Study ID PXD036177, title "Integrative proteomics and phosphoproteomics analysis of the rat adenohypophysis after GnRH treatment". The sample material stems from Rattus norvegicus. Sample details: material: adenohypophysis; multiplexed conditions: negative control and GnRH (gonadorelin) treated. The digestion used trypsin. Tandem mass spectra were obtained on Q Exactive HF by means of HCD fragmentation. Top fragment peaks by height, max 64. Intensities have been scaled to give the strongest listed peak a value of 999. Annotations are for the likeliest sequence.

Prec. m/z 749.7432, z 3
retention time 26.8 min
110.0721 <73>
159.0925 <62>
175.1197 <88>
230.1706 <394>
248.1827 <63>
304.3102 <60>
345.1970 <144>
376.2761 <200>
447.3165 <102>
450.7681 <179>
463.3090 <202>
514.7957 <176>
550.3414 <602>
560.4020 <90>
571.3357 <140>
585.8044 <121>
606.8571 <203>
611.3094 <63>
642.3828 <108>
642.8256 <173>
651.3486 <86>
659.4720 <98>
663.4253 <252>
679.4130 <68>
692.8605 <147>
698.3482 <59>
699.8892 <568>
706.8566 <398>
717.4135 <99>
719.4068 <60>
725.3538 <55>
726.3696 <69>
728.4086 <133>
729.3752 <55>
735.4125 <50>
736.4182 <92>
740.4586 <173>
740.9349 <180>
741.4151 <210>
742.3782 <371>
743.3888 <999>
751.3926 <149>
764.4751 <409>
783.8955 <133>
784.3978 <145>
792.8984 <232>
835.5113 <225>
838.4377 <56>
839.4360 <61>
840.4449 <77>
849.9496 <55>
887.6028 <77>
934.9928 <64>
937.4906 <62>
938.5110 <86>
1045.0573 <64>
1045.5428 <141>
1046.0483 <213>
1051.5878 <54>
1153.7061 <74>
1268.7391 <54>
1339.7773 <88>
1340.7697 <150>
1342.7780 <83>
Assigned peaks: y3 at 550.3414; y5 at 764.4751; b7 2+ at 706.8566; whole tag at 230.1706; b8 2+ at 742.3782; y4 at 663.4253; b9 2+ at 792.8984; y6 at 835.5113; y2 at 463.3090; y1 at 376.2761; b6 2+ at 642.8256; b9-H2O 2+ isotope at 784.3978; b9-H2O 2+ at 783.8955; b5 2+ at 585.8044; b10-H2O 2+ at 840.4449; b7-NH3 2+ at 698.3482
Matches:
  [TMT6plex]-K[TMT6plex]YMC[Carbamidomethyl]ENQATISSK[TMT6plex] - 99%
Chemical formula: C88[13C]12H166N21[15N]3O29S2
Explained intensity: 39%
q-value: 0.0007
Observed mass: 2246.208 Da
Cleavage: one end was not made by the enzyme
Residues the ladder does not order: K1-E5